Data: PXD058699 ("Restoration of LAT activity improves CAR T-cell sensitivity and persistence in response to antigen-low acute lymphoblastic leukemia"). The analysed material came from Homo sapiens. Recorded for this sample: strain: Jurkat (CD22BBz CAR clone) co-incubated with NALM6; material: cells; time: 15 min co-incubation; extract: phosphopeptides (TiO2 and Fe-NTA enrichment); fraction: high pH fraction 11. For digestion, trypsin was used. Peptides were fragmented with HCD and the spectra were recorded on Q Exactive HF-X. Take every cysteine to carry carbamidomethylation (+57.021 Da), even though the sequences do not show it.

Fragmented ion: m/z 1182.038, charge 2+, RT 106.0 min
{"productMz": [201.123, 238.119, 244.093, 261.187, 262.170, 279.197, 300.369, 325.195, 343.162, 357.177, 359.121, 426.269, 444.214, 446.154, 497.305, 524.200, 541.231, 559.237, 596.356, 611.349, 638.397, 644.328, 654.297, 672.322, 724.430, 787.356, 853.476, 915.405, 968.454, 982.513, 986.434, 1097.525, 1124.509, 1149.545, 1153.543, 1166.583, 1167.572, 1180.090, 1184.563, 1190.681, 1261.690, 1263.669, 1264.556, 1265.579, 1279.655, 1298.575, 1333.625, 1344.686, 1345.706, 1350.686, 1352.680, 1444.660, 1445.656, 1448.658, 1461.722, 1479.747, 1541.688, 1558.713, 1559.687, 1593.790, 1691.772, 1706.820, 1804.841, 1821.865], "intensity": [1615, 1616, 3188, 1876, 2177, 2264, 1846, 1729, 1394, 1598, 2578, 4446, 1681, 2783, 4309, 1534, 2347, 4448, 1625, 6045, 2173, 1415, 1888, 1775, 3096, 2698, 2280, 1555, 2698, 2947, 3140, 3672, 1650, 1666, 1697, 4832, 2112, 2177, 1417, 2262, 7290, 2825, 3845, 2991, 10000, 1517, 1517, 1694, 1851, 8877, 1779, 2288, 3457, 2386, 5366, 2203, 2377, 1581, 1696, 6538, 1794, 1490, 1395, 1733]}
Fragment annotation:
- y2 +QK(+4.03), 279.197
- y3 +F, 426.269
- y4 +A, 497.305
- y5 +N, 611.349
- y6 +L, 724.430
- y7 +E, 853.476
- y8 +E, 982.513
- y9 +D, 1097.525
- y10 +S(+79.97), 1264.556
- y12 +AL, 1448.658
- y14 +DQ, 1691.772
- y15 +L, 1804.841
- b2 +LS, 201.123
- b4 +DQ, 444.214
- b5 +D, 559.237
- b6 +L, 672.322
- b7 +D, 787.356
- b8 +Q, 915.405
- b9 +A, 986.434
- y2-H2O, 261.187
- y2-NH3, 262.170
- y10-H3PO4, 1166.583
- y11-H3PO4, 1279.655
- y12-H3PO4, 1350.686
- y13-H2O, 1558.713
- y13-NH3, 1559.687
- y14-H3PO4, 1593.790
- y15-H3PO4, 1706.820
- y16-H3PO4, 1821.865
- b5-H2O, 541.231
- b6-H2O, 654.297
- b14-H3PO4, 1541.688
- a6, 644.328
- internal-DQ, 244.093
- internal-QDL, 357.177
- internal-DQD, 359.121
- internal-SDQD, 446.154
Candidates, best first:
1. LSDQDLDQALS(+79.97)DEELNAFQK(+4.03) (near certain)
Chemical formula: C96H148[2H]4N25O42P
Theoretical neutral mass: 2362.0515 Da
Intensity explained: 65%
From protein: Mitochondrial Rho GTPase 2 (RHOT2, Q8IXI1)
Residues: 195-214